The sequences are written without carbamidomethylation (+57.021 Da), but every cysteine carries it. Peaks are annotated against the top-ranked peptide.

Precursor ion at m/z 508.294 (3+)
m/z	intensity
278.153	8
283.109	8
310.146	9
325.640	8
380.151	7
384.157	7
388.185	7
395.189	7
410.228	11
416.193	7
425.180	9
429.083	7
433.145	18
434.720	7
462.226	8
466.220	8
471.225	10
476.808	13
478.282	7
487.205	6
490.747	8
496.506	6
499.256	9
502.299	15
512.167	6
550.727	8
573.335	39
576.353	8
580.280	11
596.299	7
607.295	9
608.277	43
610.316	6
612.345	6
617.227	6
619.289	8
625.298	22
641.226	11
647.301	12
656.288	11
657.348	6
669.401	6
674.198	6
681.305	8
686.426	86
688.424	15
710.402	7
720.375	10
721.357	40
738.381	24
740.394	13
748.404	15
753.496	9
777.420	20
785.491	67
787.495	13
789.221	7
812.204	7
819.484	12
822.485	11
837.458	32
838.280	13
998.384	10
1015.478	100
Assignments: 502.299 (y(5)) | 573.335 (y(6)) | 607.295 (b(6)-H2O) | 608.277 (b(6)-NH3) | 625.298 (b(6)) | 669.401 (y(7)-NH3) | 686.426 (y(7)) | 720.375 (b(7)-H2O) | 721.357 (b(7)-NH3) | 738.381 (b(7)) | 785.491 (y(8)) | 837.458 (b(8))
Best hit: QLGPDNIVIAIAGNK
Match probability: 90%
Close rivals: -
Modified residues: none | Chemical formula: C67H115N19O21 | Theoretical neutral mass: 1521.8515 Da | Share of listed intensity explained: 41% | Neutral mass: 1521.860 Da

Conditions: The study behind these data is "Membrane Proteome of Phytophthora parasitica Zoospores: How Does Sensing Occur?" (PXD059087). Sample: Phytophthora nicotianae. Recorded for this sample: material: zoospore flagella membrane fraction; time: zoospore stage; medium: V8 liquid medium, then 2% water agar for 7 days, zoospores released in water; extract: membrane-enriched (Mem-PER), SDS-PAGE gel band in-gel tryptic digest. The proteins were cleaved with trypsin. Which instrument? timsTOF Pro.